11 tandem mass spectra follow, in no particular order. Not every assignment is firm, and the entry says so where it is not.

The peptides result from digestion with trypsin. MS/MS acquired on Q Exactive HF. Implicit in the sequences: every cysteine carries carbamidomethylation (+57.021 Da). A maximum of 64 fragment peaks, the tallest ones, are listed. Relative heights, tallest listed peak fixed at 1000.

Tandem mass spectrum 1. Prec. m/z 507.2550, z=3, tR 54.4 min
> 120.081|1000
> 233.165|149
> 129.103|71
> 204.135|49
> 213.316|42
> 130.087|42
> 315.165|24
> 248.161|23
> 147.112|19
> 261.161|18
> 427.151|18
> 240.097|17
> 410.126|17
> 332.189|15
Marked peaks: 147.11 [y1], 204.14 [y2], 315.17 [b4], 129.10 [y1-H2O], 130.09 [y1-NH3]
Rank 1: SAVGEAEDTITELGK (prob. 0.60)

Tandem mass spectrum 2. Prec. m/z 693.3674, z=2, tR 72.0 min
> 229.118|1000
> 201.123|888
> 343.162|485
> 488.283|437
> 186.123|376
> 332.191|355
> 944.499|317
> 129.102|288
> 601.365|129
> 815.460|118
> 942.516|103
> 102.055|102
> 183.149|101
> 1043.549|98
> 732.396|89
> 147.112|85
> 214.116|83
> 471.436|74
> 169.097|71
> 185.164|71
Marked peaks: 147.11 [y1], 332.19 [y3], 488.28 [y5], 601.37 [y6], 815.46 [y8], 944.50 [y9], 229.12 [b2], 343.16 [b3], 129.10 [y1-H2O], 201.12 [a2], 186.12 [int. NV-CO], 214.12 [int. NV], 102.06 [immonium E]
Rank 1: VENVEDVLGVGQK (prob. 0.99)

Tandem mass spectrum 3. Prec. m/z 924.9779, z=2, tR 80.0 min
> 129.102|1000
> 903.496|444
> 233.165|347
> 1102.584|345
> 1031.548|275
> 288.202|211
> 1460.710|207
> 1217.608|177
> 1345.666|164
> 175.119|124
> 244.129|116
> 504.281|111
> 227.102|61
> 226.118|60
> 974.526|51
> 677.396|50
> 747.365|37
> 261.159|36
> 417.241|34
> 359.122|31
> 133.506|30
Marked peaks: 175.12 [y1], 288.20 [y2], 417.24 [y3], 677.40 [y5], 903.50 [y7], 974.53 [y8], 1031.55 [y9], 1102.58 [y10], 1217.61 [y11], 1345.67 [y12], 1460.71 [y13], 261.16 [b2], 504.28 [b4], 747.37 [b6], 233.17 [a2], 226.12 [int. GAP], 227.10 [int. PE], 244.13 [int. KD]
Rank 1: FIKDQDAGAPEFLELR (prob. 0.99)

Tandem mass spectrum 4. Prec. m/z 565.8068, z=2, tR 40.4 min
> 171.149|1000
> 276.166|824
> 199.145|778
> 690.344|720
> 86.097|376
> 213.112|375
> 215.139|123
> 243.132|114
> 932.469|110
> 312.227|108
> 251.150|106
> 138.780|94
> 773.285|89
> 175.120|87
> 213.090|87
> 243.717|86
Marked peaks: 175.12 [y1], 690.34 [y6], 312.23 [b3], 86.10 [immonium L/I]
Rank 1: LVVEESVAER (prob. 0.90)

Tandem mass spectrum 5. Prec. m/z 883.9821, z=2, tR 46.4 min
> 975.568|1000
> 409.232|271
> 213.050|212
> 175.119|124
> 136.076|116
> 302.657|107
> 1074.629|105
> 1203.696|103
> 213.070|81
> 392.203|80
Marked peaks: 175.12 [y1], 409.23 [y3], 975.57 [y8], 1074.63 [y9], 392.20 [y3-NH3], 136.08 [immonium Y]
Rank 1: VGGSTYQVPIEVKPHR (prob. 0.90)

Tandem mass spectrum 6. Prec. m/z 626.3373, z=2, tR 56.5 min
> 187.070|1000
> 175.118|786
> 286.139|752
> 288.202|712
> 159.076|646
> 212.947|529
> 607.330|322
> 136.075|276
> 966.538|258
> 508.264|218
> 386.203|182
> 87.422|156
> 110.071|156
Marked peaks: 175.12 [y1], 288.20 [y2], 966.54 [y10], 187.07 [b2], 286.14 [b3], 159.08 [a2]
Rank 1: ADVAAGGPDLPLR (prob. 0.90)

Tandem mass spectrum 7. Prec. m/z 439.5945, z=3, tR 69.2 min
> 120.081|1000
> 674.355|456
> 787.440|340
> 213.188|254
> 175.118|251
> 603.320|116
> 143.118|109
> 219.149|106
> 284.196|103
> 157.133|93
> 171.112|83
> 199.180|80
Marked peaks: 175.12 [y1], 603.32 [y6], 674.36 [y7], 787.44 [y8], 219.15 [a2], 143.12 [int. GI-CO], 171.11 [int. GI], 284.20 [int. GII], 120.08 [immonium F]
Rank 1: VFGIILAGGEGKR (prob. 0.80) / IFGIVLAGGEGKR (prob. 0.10)
More than one sequence is compatible with the scan.

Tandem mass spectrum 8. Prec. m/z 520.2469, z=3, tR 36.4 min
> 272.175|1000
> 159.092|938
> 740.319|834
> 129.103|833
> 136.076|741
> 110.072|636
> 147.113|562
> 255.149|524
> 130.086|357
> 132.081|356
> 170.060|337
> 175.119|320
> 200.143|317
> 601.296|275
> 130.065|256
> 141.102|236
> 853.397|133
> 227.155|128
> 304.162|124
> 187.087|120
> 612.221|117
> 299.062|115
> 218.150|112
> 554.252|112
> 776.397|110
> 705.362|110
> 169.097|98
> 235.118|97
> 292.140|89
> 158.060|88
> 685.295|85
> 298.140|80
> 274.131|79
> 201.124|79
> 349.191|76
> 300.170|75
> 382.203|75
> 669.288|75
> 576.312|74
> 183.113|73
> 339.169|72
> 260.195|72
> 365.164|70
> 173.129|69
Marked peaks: 147.11 [y1], 218.15 [y2], 349.19 [y3], 576.31 [y5], 705.36 [y6], 776.40 [y7], 292.14 [b3], 685.30 [b6], 129.10 [y1-H2O], 130.09 [y1-NH3], 201.12 [y2-NH3], 274.13 [b3-H2O], 298.14 [int. PAE], 110.07 [immonium H], 136.08 [immonium Y]
Rank 1: GPHYETPAEVQMAK via the M+1 peak (prob. 0.85)

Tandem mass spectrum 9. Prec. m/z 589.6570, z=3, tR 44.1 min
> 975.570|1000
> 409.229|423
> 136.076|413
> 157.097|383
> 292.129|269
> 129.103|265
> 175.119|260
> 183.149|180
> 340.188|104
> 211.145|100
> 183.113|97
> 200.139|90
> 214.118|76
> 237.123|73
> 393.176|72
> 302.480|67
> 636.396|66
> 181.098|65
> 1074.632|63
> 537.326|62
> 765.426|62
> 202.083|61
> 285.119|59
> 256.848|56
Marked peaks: 175.12 [y1], 409.23 [y3], 537.33 [y4], 636.40 [y5], 765.43 [y6], 975.57 [y8], 1074.63 [y9], 157.10 [b2], 214.12 [b3], 129.10 [a2], 183.15 [int. PI-CO], 202.08 [int. GGS], 211.15 [int. PI], 292.13 [int. YQ], 340.19 [int. PIE], 393.18 [int. TYQ], 136.08 [immonium Y]
Rank 1: VGGSTYQVPIEVKPHR (prob. 0.99)

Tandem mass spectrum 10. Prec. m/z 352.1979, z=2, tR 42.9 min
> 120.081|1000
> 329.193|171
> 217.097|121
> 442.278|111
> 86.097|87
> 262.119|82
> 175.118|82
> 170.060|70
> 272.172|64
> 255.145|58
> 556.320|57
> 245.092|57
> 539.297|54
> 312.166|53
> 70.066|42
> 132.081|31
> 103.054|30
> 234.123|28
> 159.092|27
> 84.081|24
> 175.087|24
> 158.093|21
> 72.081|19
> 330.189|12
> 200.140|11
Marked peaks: no assignments
Rank 1: no peptide assigned

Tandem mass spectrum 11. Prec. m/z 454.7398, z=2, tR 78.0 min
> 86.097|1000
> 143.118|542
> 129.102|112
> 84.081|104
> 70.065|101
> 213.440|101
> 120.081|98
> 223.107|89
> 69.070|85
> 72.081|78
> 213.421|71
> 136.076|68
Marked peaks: 129.10 [y1-H2O], 72.08 [immonium V], 84.08 [immonium K-NH3], 120.08 [immonium F]
Rank 1: KEEFEVK (prob. 0.35)